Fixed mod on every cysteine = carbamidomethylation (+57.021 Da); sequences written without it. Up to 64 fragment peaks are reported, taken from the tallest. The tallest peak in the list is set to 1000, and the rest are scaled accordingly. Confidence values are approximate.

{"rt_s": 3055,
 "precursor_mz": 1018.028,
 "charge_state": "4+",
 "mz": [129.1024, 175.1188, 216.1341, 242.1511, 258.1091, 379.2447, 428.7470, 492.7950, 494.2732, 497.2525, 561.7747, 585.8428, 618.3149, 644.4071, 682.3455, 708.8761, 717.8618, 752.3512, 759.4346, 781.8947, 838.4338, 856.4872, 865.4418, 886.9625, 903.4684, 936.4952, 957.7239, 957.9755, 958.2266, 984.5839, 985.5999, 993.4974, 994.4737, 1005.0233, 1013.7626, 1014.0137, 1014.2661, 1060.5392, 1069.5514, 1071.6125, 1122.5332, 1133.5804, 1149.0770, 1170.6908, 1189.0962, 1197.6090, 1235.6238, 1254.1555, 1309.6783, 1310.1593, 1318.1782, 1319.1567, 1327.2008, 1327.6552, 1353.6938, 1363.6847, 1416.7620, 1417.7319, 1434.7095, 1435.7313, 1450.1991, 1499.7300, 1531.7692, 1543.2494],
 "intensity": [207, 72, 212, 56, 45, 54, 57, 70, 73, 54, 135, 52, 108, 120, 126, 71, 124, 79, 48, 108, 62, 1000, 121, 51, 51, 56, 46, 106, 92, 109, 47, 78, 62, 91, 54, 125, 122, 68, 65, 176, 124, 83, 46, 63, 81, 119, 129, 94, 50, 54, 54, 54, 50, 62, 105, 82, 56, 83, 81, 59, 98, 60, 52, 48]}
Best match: KLHDEEIQELQAQIQEQHVQIDMDVSKPDLTAALR
Est. probability: 0.99
Mods: none; Monoisotopic mass: 4068.0586 Da; Matched intensity: 86%; Bond coverage: 25 of 34; Protein: Vimentin (VIM, P48616); Residues whose order the peaks leave open: K1-L2, E16-Q17, Q20-I21, M23-D24, L30-L34
Peak annotations: {"856.49": "y8", "216.13": "internal SK", "1071.61": "y10", "561.77": "b9^2", "1235.62": "b10", "682.35": "b11^2", "1014.01": "precursor-NH3^4+i", "717.86": "b12^2", "1122.53": "b9", "1014.27": "precursor-NH3^4+2i", "865.44": "b7", "644.41": "y6", "1197.61": "y21^2", "984.58": "y9", "781.89": "b13^2", "618.31": "b10^2", "957.98": "b16-H2O^2", "1353.69": "y24^2", "1450.20": "b24^2", "1254.16": "y22^2", "1005.02": "y18^2", "1417.73": "y25^2", "1133.58": "y20^2", "1363.68": "b11", "1434.71": "b12", "1189.10": "y21-NH3^2", "752.35": "b6", "993.50": "b8", "494.27": "b4", "175.12": "y1", "708.88": "y13^2", "492.80": "y9^2", "1060.54": "y19-NH3^2", "1170.69": "y11", "838.43": "b14^2", "1499.73": "b25^2", "428.75": "y8^2", "242.15": "internal IQ", "1416.76": "y13", "936.50": "y17^2", "497.25": "b8^2", "1318.18": "y23^2", "379.24": "b3", "1013.76": "precursor-NH3^4", "585.84": "y11^2", "1531.77": "y14", "886.96": "y16^2", "759.43": "y7", "1543.25": "b26^2", "957.72": "y33^4", "1149.08": "b19^2", "258.11": "internal QE"}

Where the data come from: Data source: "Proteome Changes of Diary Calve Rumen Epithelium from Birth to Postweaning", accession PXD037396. The biological material was derived from Bos taurus. Sample conditions: strain: Holstein; material: rumen epithelium. For digestion, trypsin was used. Fragmentation: HCD; instrument: Q Exactive HF.